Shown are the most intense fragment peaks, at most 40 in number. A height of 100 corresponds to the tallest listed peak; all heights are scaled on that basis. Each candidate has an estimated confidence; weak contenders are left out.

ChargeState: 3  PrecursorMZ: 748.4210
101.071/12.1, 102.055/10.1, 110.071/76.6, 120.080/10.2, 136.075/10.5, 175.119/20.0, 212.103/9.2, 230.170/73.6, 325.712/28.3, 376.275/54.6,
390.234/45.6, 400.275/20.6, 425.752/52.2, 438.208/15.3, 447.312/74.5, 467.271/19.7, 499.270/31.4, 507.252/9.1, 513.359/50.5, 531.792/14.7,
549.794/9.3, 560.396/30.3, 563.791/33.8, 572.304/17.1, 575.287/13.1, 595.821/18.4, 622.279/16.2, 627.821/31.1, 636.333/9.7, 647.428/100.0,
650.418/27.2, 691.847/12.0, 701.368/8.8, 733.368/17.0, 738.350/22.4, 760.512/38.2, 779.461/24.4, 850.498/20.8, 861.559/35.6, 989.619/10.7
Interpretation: (tmt)-VAIHEAM(ox)EQQTISIAK(tmt)
Confidence in the match: firm, 99%
Precursor error: +0.7 ppm
Explained intensity: 80%
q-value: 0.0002
Neutral mass: 2242.241 Da
Residues the ladder does not order: V1-A2
Labelled peaks: 376.275 (y1), 447.312 (y2), 560.396 (y3), 647.428 (y4), 760.512 (y5), 861.559 (y6), 989.619 (y7), 400.275 (b2), 513.359 (b3), 650.418 (b4), 325.712 (b4++), 779.461 (b5), 390.234 (b5++), 850.498 (b6), 425.752 (b6++), 499.270 (b7++), 563.791 (b8++), 627.821 (b9++), 691.847 (b10++), 733.368 (b11-H2O++), 101.071 (Imm-Q), 102.055 (Imm-E), 110.071 (Imm-H), 230.170 (intact tag)

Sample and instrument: Sample: Rattus norvegicus. Sample details: strain: INS-1E; material: cell lysate; medium: Krebs-Ringer bicarbonate HEPES buffer; extract: TiO2 phosphopeptide-enriched; multiplexed conditions: high glucose 16.7 mM and low glucose 2.5 mM at 5, 30 and 60 min. The digest was prepared with trypsin. Acquisition was done on LTQ Orbitrap Elite.